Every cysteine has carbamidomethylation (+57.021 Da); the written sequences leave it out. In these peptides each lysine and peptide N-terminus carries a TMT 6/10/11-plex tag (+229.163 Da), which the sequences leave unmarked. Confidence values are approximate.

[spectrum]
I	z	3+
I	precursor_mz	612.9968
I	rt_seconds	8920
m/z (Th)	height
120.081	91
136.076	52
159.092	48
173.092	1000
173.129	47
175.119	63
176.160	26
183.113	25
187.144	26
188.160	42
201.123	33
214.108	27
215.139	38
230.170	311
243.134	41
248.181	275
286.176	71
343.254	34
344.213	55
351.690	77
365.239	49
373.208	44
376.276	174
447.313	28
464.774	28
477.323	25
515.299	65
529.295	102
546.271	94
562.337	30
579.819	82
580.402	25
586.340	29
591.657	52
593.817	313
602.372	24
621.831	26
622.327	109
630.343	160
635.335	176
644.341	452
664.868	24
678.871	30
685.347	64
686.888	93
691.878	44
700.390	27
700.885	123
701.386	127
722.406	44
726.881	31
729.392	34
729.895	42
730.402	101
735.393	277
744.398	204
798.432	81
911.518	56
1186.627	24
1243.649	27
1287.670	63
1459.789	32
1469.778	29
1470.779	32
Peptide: NSDRLIEETISIAM(+15.99)
Reliability: probable, 90%
PTMs: oxidation on M14 | Intensity explained: 64% | Backbone bonds with an ion: 9 of 13 | From protein: Golgi SNAP receptor complex member 1 (GOSR1, O95249) | Protein positions: 172-185 | Taxon: Homo sapiens | Specificity: one end was not made by the enzyme | Order taken from the database: S2-D3, I12-M14
Matched peaks:
173.092	y2-CH4SO
230.170	intact tag
286.176	y3-CH4SO
344.213	b1
351.690	b4^2
373.208	y4-CH4SO
464.774	b6^2
529.295	b7^2
546.271	b3
591.657	precursor-CH4SO^3
593.817	b8^2
635.335	b9-H2O^2
644.341	b9^2
685.347	b4-NH3
691.878	b10-H2O^2
700.885	b10^2
701.386	b10^2+i
735.393	b11-H2O^2
744.398	b11^2
798.432	b5-NH3
911.518	b6-NH3
1186.627	b8
1287.670	b9
1469.778	b11-H2O
1470.779	b11-H2O+i

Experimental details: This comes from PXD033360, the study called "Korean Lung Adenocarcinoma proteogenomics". The sample was prepared from Homo sapiens. Conditions of this sample: material: lung tissue; clinical group: never-smoker lung adenocarcinoma without EGFR or ALK alteration; extract: tryptic peptides, high-pH reversed-phase fraction, global proteome; fraction: 10. Protease used: trypsin. Instrument: Q Exactive (fragmentation by HCD).